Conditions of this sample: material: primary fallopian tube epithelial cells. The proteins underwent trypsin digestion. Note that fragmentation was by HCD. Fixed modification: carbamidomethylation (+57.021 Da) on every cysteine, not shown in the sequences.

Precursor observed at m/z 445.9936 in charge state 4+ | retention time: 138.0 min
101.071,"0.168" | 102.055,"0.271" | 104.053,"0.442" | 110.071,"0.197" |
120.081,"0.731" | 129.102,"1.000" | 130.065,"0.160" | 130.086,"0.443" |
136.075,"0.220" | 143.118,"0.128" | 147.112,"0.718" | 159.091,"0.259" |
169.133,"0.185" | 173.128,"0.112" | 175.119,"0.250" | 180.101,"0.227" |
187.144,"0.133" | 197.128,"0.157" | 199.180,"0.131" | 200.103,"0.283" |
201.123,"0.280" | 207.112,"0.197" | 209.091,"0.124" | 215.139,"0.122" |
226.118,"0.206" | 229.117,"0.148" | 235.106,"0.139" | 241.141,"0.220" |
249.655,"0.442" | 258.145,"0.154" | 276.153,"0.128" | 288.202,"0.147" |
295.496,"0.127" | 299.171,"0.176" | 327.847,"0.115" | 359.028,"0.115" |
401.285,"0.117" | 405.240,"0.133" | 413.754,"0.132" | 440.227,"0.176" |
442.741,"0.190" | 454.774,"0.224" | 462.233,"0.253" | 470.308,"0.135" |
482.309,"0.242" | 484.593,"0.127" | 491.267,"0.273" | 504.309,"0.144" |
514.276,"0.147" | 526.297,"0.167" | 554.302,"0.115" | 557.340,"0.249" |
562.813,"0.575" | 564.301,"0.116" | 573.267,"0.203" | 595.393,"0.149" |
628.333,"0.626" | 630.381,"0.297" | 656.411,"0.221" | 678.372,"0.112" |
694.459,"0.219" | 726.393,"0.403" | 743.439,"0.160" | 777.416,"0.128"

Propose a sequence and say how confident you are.
#1 SNKPVMARPPLQWEK	99%

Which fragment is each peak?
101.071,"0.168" [immonium Q] | 102.055,"0.271" [immonium E] | 104.053,"0.442" [immonium M] | 110.071,"0.197" [?] |
120.081,"0.731" [?] | 129.102,"1.000" [y1-H2O] | 130.065,"0.160" [?] | 130.086,"0.443" [y1-NH3] |
136.075,"0.220" [?] | 143.118,"0.128" [?] | 147.112,"0.718" [y1] | 159.091,"0.259" [immonium W] |
169.133,"0.185" [?] | 173.128,"0.112" [?] | 175.119,"0.250" [?] | 180.101,"0.227" [?] |
187.144,"0.133" [?] | 197.128,"0.157" [?] | 199.180,"0.131" [?] | 200.103,"0.283" [?] |
201.123,"0.280" [?] | 207.112,"0.197" [?] | 209.091,"0.124" [?] | 215.139,"0.122" [?] |
226.118,"0.206" [?] | 229.117,"0.148" [?] | 235.106,"0.139" [?] | 241.141,"0.220" [?] |
249.655,"0.442" [?] | 258.145,"0.154" [y2-H2O] | 276.153,"0.128" [y2] | 288.202,"0.147" [?] |
295.496,"0.127" [b8 3+] | 299.171,"0.176" [?] | 327.847,"0.115" [b9 3+] | 359.028,"0.115" [?] |
401.285,"0.117" [?] | 405.240,"0.133" [?] | 413.754,"0.132" [?] | 440.227,"0.176" [?] |
442.741,"0.190" [b8 2+] | 454.774,"0.224" [?] | 462.233,"0.253" [y3] | 470.308,"0.135" [?] |
482.309,"0.242" [?] | 484.593,"0.127" [y12 3+] | 491.267,"0.273" [b9 2+] | 504.309,"0.144" [?] |
514.276,"0.147" [?] | 526.297,"0.167" [b5] | 554.302,"0.115" [y9-NH3 2+] | 557.340,"0.249" [?] |
562.813,"0.575" [y9 2+] | 564.301,"0.116" [?] | 573.267,"0.203" [y4-NH3] | 595.393,"0.149" [?] |
628.333,"0.626" [y10 2+] | 630.381,"0.297" [?] | 656.411,"0.221" [?] | 678.372,"0.112" [?] |
694.459,"0.219" [?] | 726.393,"0.403" [y12 2+] | 743.439,"0.160" [?] | 777.416,"0.128" [?]

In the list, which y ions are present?
y1, y2, y3, y9, y10 and y12.

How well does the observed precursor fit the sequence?
The mass error is -0.1 ppm, as the calculated m/z is 445.9936.